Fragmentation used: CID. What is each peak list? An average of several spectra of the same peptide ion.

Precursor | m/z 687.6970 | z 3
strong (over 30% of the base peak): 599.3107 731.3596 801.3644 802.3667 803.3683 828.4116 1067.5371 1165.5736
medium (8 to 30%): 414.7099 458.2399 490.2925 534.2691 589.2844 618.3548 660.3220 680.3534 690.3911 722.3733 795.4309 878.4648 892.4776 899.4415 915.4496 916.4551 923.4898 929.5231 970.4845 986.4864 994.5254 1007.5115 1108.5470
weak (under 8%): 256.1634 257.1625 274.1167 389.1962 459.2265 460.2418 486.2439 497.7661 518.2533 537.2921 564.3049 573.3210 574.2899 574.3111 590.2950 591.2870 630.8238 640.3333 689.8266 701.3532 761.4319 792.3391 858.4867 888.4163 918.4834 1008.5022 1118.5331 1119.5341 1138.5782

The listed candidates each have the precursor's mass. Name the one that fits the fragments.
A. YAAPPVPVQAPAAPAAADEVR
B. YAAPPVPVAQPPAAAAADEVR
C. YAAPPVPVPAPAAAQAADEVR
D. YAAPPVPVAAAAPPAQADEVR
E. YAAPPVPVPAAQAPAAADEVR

YAAPPVPVQAPAAPAAADEVR, option A. The number of matched b and y ions is 16 for A, 11 for B, 7 for C, 5 for D and 11 for E.

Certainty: 99%
Ion assignments: y8²⁺ (414.7099) | int PPVPV (490.2925) | y4 (518.2533) | y11²⁺ (534.2691) | int PVQAPA (564.3049) | y5 (589.2844) | y5 iso1 (590.2950) | b6 (599.3107) | int PPVPVQ (618.3548) | y6 (660.3220) | y7 (731.3596) | b8 (795.4309) | y8 (828.4116) | y18²⁺ (878.4648) | y9 (899.4415) | b9 (923.4898) | y10 (970.4845) | b10 (994.5254) | y11 (1067.5371) | y12 (1138.5782)